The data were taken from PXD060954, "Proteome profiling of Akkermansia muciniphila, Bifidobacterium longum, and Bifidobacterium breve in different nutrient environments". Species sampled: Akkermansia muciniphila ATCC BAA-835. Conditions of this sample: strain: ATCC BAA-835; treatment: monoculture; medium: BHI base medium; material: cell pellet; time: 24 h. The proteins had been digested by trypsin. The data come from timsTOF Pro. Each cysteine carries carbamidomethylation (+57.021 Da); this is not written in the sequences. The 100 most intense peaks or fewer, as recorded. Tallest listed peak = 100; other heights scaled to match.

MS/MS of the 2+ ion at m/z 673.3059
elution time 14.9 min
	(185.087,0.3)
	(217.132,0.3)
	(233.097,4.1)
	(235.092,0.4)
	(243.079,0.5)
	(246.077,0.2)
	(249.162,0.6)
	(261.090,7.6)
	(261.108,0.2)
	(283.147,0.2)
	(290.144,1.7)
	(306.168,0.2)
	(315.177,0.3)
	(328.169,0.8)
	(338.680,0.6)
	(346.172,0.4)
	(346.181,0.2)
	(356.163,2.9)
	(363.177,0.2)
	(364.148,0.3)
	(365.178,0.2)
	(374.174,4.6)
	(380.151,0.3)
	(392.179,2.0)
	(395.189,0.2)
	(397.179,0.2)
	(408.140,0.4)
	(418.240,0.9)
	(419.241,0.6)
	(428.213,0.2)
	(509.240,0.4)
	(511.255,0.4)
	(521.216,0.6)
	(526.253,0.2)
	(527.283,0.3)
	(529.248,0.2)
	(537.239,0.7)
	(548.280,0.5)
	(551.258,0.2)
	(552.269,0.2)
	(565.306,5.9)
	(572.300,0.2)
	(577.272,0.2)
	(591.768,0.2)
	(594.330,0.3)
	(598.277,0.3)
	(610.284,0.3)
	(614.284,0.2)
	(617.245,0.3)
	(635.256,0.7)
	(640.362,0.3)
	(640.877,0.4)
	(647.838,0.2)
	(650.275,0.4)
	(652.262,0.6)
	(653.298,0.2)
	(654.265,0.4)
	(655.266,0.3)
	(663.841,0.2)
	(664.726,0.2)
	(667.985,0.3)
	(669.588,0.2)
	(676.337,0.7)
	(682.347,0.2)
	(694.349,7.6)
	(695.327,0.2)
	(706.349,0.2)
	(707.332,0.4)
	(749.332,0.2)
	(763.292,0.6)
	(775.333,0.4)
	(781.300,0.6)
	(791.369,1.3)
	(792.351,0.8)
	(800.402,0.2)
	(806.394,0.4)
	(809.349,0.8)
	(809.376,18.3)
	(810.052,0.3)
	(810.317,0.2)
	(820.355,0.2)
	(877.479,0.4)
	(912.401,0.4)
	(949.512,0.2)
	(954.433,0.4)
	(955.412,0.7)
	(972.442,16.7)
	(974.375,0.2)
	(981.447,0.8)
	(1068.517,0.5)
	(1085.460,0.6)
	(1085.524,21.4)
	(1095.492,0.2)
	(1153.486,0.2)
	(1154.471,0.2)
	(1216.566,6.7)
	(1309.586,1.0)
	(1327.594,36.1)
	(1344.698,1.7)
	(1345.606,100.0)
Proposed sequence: EMLYDEFKDR
Probability: 0.99
Close rivals: none
Theoretical neutral mass: 1344.6020 Da; Cleavages seen: 8 of 9; From protein: Transcription termination/antitermination protein NusA (nusA, B2UQQ4); Position in protein: 129-138; Taxon: Akkermansia muciniphila; Neutral mass: 1344.597 Da
Peak annotations: 290.14 y2; 418.24 y3; 565.31 y4; 694.35 y5; 809.38 y6; 972.44 y7; 1085.52 y8; 1216.57 y9; 261.09 b2; 374.17 b3; 537.24 b4; 652.26 b5; 781.30 b6; 548.28 y4-NH3; 676.34 y5-H2O; 791.37 y6-H2O; 792.35 y6-NH3; 954.43 y7-H2O; 955.41 y7-NH3; 243.08 b2-H2O; 356.16 b3-H2O; 763.29 b6-H2O; 1153.49 b9-H2O; 1154.47 b9-NH3; 233.10 a2; 346.18 a3; 509.24 a4; 1345.61 precursor; 392.18 internal-LYD; 408.14 internal-YDE